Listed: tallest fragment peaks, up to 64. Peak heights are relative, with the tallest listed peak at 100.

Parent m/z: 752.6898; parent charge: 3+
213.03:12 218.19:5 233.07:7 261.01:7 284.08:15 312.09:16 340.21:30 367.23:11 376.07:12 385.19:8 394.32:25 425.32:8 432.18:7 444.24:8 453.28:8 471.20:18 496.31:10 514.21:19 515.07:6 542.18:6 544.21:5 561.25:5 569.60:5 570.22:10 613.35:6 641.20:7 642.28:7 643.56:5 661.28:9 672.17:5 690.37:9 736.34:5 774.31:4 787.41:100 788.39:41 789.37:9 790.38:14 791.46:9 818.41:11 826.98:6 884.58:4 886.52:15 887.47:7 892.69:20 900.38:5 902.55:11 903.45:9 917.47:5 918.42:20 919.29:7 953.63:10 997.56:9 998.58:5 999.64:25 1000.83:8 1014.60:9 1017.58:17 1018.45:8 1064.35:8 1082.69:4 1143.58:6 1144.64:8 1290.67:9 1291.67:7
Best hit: [Gln->pyro-Glu]-QEVLPDATEFEQVPEEDVAK
Probability: 99%
Molecular formula: C99H150N22O38
Theoretical neutral mass: 2255.0481 Da
Precursor mass error: -0.3 ppm
Intensity explained: 51%
Bond coverage: 12 of 19
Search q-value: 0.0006
Observed mass: 2255.048 Da
Annotation: a2 at 213.03, y2 at 218.19, a3 at 312.09, b3 at 340.21, y7²⁺ at 394.32, a4 at 425.32, y4 at 432.18, b4 at 453.28, y5-NH3 at 544.21, y5 at 561.25, y6 at 690.37, b7 at 736.34, y7 at 787.41, y7 isotope at 788.39, y8 at 886.52, y8 isotope at 887.47, y16²⁺ at 902.55, y9-NH3 at 997.56, y9-NH3 isotope at 998.58, y18-H2O²⁺ at 999.64, y9 at 1014.60, y10 at 1143.58, y11 at 1290.67, y11 isotope at 1291.67

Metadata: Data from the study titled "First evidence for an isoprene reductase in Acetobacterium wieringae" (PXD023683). The sample: organism: enrichment culture (Acetobacterium wieringae and Comamonas sp.); material: cells; medium: H2/bicarbonate minimal medium; treatment: no isoprene; time: 10 days. Proteins were proteolysed with trypsin. The measurements used Orbitrap Fusion Lumos as the mass spectrometer and HCD for fragmentation. Fragments were measured at unit resolution, so match them within 0.5 m/z.